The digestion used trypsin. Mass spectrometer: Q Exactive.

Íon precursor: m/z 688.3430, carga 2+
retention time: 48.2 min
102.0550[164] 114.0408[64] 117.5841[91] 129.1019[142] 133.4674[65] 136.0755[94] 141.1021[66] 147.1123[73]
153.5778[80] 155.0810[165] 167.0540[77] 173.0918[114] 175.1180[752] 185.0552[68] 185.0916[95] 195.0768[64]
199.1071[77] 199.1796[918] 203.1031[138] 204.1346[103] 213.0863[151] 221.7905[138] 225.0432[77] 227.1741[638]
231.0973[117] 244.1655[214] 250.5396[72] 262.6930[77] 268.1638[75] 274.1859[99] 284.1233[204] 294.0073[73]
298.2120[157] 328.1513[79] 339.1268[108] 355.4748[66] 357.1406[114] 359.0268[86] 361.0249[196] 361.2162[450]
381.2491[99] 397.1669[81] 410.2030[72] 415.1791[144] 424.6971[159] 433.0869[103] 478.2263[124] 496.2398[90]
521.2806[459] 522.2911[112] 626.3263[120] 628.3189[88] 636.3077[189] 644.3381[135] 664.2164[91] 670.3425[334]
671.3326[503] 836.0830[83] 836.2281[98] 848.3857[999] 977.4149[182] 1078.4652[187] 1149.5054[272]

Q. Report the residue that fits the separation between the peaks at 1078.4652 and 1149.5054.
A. The observed gap, 71.0402, agrees with the residue mass of alanine (A), 71.0371.

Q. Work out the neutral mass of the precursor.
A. In daltons, 1374.671, from (m/z − 1.00728) × 2.

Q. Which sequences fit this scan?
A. LLATEPDDFQAR
Assignment confidence: 99%

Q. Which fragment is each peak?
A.
102.0550	immonium E
155.0810	internal AT-H2O
173.0918	internal AT
175.1180	y1
185.0916	internal PD-CO
199.1796	a2
203.1031	internal TE-CO
213.0863	internal PD
227.1741	b2
231.0973	internal TE
298.2120	b3
328.1513	internal TEP
381.2491	b4-H2O
424.6971	y7²⁺
521.2806	y4
636.3077	y5
848.3857	y7
1078.4652	y9
1149.5054	y10